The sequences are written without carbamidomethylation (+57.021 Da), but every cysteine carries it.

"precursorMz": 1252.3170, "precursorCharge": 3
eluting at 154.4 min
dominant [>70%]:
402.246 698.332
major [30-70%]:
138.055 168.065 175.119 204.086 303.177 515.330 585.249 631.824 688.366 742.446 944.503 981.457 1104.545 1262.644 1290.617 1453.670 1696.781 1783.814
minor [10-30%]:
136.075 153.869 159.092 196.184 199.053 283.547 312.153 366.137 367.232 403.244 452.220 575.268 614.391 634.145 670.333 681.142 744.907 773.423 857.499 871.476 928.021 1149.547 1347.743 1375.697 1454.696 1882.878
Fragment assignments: 136.08 = Imm-Y; 159.09 = Imm-W; 175.12 = y1; 303.18 = y2; 312.15 = b3; 402.25 = y3; 452.22 = b5-H2O; 515.33 = y4; 585.25 = b6; 614.39 = y5; 670.33 = a7; 698.33 = b7; 742.45 = y6; 857.50 = y7; 944.50 = y8; 981.46 = b9; 1104.55 = y9; 1149.55 = b11; 1262.64 = b12; 1290.62 = y10; 1375.70 = b13; 1453.67 = y11; 1696.78 = y13; 1783.81 = y14; 1882.88 = y15
Best hit: DPVTGDLPWPALLLGLTIVSGWYWCSDQVIVQR, 0.98
Theoretical neutral mass: 3753.9229 Da | Cleavages seen: 21 of 32 | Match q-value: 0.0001 | Taxon: Mus musculus | Observed mass: 3753.929 Da | Residues whose order the peaks leave open: D1-V3, T4-D6, P8-W9, P10-A11, L14-I18, G21-W22

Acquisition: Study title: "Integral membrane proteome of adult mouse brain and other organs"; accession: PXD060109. Sampled organism(s): Mus musculus. Sample details: genotype: wild type; material: kidney; extract: integral membrane fraction (carbonate-extracted); time: adult. Digestion was done with trypsin.